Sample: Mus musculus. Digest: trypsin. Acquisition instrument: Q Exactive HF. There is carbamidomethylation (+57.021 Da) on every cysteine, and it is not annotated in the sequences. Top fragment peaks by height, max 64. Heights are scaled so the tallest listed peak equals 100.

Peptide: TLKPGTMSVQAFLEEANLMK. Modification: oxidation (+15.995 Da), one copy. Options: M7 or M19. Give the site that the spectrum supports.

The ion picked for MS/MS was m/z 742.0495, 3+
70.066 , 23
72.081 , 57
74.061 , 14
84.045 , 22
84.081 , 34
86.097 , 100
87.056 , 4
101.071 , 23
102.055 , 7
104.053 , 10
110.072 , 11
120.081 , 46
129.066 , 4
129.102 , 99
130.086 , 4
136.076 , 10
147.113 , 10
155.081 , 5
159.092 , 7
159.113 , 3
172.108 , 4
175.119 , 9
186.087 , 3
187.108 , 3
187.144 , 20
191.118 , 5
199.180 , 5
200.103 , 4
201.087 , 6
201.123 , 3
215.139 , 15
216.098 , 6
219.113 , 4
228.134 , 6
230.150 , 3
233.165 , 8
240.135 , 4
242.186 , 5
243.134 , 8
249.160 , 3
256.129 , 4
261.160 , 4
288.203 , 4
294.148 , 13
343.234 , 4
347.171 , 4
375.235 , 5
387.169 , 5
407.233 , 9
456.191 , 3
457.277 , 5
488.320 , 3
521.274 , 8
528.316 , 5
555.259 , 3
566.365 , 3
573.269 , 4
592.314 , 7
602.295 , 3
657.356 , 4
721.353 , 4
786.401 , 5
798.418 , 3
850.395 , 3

The site of modification is M19; the peptide is TLKPGTMSVQAFLEEANLM[+15.9949]K. With the modification on M19 there is a fit to y2 at 294.148, y3 at 407.233 and y5 at 592.314; with it on M7 there is not.

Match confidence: 99%
Marked peaks:
70.066: imm(P)
72.081: imm(V)
74.061: y1++
84.045: imm(E-H2O)
84.081: imm(K-NH3)
86.097: imm(L/I)
87.056: imm(N)
101.071: imm(Q)
102.055: imm(E)
104.053: imm(M)
120.081: imm(F)
129.102: y1-H2O
130.086: y1-NH3
147.113: y1
155.081: internal PG
159.113: internal SV-CO
172.108: internal QA-CO
186.087: internal AN
187.108: internal SV
187.144: a2
191.118: internal AF-CO
200.103: internal QA
201.087: internal EA
215.139: b2
219.113: internal AF
228.134: internal VQ
230.150: y2-CH4SO
233.165: internal FL-CO
242.186: internal LK
243.134: internal LE
249.160: b5++
256.129: internal PGT
261.160: internal FL
294.148: y2
343.234: b3
347.171: internal QAF
387.169: internal PGTM
407.233: y3
457.277: y4-CH4SO
521.274: y4
528.316: y5-CH4SO
573.269: internal PGTMSV
592.314: y5
657.356: y6-CH4SO
721.353: y6
786.401: y7-CH4SO
798.418: b8-H2O
850.395: y7